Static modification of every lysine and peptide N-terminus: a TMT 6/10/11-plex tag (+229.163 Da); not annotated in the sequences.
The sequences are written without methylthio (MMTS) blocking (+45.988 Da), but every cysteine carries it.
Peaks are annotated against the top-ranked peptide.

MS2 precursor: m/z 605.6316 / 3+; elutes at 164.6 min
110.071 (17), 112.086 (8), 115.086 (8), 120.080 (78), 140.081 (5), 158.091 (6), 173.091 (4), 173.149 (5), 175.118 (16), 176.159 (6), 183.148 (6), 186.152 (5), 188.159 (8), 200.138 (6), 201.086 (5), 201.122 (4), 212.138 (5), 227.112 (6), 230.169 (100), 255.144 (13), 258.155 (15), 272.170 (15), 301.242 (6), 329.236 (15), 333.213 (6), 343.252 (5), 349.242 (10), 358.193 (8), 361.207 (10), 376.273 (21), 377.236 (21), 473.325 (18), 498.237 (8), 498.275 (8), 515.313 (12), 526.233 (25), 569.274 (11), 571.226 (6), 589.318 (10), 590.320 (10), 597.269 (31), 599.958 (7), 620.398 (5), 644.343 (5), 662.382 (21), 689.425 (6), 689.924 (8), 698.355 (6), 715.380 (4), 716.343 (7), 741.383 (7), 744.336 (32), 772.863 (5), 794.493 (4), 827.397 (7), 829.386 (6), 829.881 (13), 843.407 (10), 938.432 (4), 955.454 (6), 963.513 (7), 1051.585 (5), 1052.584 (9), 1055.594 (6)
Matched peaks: 175.118 = y1 +R | 272.170 = y2 +P | 258.155 = y4 2+ +SR | 644.343 = y5 +E | 715.380 = y6 +A | 358.193 = y6 2+ | 377.236 = b1 +F | 526.233 = b2 +C | 597.269 = b3 +A | 744.336 = b4 +F | 843.407 = b5 +V | 158.091 = y1-NH3 | 255.144 = y2-NH3 | 498.275 = y4-NH3 | 698.355 = y6-NH3 | 827.397 = y7-NH3 | 955.454 = y8-NH3 | 349.242 = a1 | 498.237 = a2 | 569.274 = a3 | 716.343 = a4 | 599.958 = p-NH3 3+ | 173.091 = int(EA-CO) | 201.086 = int(EA) | 112.086 = imm(R-NH3) | 120.080 = imm(F) | 230.169 = cleaved tag
Putative IDs:
- FCAFVQEAESRPR (99%)
Calculated mass: 1813.8806 Da | Intensity explained: 60% | Cleavages seen: 10 of 12 | Observed mass: 1813.873 Da

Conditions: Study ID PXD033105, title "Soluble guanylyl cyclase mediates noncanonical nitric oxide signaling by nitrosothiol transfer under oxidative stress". Species listed for the study: Mus musculus and Rattus norvegicus. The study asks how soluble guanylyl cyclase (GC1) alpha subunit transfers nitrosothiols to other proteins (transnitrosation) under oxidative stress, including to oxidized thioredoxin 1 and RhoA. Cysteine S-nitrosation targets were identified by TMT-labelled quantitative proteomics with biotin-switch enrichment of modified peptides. Digest: trypsin. Mass spectrometer used: Q Exactive HF.